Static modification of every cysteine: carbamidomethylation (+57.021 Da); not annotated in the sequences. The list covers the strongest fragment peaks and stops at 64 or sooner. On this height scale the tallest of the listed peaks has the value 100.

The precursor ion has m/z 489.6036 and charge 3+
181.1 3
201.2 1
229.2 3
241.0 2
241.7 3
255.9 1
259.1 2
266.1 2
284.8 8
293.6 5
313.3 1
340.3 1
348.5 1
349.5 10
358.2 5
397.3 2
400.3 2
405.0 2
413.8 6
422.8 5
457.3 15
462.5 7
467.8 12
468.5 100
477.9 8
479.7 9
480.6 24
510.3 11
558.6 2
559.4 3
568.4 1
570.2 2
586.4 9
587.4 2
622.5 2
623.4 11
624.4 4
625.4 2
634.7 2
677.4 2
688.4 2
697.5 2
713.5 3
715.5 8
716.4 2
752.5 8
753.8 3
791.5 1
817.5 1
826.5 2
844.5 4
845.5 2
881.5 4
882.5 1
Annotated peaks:
* 181.1 = y1
* 400.3 = y3
* 457.3 = y4
* 229.2 = y4++
* 586.4 = y5
* 715.5 = y6
* 358.2 = y6++
* 844.5 = y7
* 422.8 = y7++
* 479.7 = y8++
* 397.3 = b3
* 510.3 = b4
* 623.4 = b5
* 752.5 = b6
* 881.5 = b7
* 349.5 = y6-H2O++
* 826.5 = y7-H2O
* 413.8 = y7-H2O++
* 587.4 = y5 iso1
* 624.4 = b5 iso1
* 716.4 = y6 iso1
* 845.5 = y7 iso1
* 882.5 = b7 iso1
ID: R[+6.0201]M[+15.9949]SLIEEEGSK[+4.0251]R[+6.0201], probability 0.99
PTMs: a heavy SILAC label on R1, oxidation on M2, a SILAC label on K11 and a heavy SILAC label on R12 | Theoretical neutral mass: 1465.7899 Da | Precursor mass error: -0.7 ppm | Intensity explained: 39% | Bond coverage: 8 of 11 | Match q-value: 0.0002 | Protein: Glycogen phosphorylase, liver form (PYGL, P06737) | Protein positions: 428-439 | Species: Homo sapiens

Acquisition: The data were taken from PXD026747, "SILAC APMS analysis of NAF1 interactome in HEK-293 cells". Material from Homo sapiens was analysed. Experimental condition: strain: Flp-In T-REx 293; material: cells; time: 3 h induction. Protease used: trypsin. Instrument of acquisition: LTQ Orbitrap Elite. Fragments were measured at unit resolution, so match them within 0.5 m/z.